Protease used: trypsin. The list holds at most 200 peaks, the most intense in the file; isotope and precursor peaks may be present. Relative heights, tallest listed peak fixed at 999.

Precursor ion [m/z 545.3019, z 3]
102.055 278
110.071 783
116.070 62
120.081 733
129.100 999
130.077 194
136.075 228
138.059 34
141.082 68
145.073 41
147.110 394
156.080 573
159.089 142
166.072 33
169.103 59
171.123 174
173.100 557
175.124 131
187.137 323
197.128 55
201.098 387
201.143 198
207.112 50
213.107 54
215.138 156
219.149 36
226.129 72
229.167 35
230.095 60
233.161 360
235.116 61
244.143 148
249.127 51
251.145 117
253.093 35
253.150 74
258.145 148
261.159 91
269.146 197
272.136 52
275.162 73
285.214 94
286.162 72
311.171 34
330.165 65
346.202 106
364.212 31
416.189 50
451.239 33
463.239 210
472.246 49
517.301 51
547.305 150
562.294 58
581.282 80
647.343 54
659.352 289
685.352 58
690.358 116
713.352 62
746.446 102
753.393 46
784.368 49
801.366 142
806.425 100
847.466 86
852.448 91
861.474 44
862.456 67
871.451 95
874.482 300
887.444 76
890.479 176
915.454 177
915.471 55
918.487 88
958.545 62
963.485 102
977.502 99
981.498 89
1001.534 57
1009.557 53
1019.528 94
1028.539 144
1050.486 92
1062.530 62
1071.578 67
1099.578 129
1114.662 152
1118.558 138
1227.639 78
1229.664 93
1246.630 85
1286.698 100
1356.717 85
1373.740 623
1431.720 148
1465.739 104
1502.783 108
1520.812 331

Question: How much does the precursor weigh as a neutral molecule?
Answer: The calculation (m/z − 1.00728) × 3 returns 1632.884 Da.

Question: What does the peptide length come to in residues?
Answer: The peptide is 15 residues long.

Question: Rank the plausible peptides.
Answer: IFSGN(deam)RPTTSILAQK
Match confidence: 85%
Next best: something else 15%

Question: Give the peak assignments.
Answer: 147.110 [y1+], 346.202 [y3+], 958.545 [y9+], 1114.662 [y10+], 1229.664 [y11+], 1286.698 [y12+], 1373.740 [y13+], 1520.812 [y14+], 261.159 [b2+], 1062.530 [b10+], 258.145 [y2-NH3+], 1356.717 [y13-NH3+], 1502.783 [y14-H2O+], 330.165 [b6-NH3++], 233.161 [a2+], 416.189 [internal-SGN(deam)R], 120.081 [immonium F]

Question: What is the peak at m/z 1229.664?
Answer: The peak at m/z 1229.664 is assigned to y11+, which represents the last 11 residues (NRPTTSILAQK), charge 1+.

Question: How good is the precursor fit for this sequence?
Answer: Error in ppm: +0.2 (calculated m/z 545.3018).

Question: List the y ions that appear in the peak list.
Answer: y1, y3, y9, y10, y11, y12, y13 and y14.